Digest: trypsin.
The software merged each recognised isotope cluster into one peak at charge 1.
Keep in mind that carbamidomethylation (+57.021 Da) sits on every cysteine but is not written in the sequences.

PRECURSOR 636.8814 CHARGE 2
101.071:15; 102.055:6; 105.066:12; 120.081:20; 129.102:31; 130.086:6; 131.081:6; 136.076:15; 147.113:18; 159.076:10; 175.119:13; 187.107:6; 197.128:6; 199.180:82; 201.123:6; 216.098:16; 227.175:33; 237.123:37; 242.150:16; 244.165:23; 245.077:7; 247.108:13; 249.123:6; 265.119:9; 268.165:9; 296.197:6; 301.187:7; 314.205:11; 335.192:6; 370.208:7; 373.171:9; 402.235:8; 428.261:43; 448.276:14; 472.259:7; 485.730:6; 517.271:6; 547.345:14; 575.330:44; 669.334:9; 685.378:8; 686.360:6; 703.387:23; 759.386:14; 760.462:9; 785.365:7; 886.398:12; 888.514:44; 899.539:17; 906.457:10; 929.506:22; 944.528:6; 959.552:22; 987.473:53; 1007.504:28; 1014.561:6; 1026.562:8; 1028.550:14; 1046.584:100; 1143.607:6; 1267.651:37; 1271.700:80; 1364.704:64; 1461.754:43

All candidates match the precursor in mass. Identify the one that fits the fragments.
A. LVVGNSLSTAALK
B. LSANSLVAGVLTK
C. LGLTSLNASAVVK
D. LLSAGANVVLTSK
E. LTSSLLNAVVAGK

Candidate D. Matched b and y ions per candidate: 1 for A, 3 for B, 2 for C, 10 for D and 1 for E.

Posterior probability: 0.99
Fragment annotation:
- 129.102: y1-H2O
- 130.086: y1-NH3
- 147.113: y1
- 199.180: a2
- 216.098: int. SAG
- 227.175: b2
- 296.197: b3-H2O
- 314.205: b3
- 335.192: y3
- 448.276: y4
- 547.345: y5
- 760.462: y7
- 888.514: y9
- 959.552: y10
- 1046.584: y11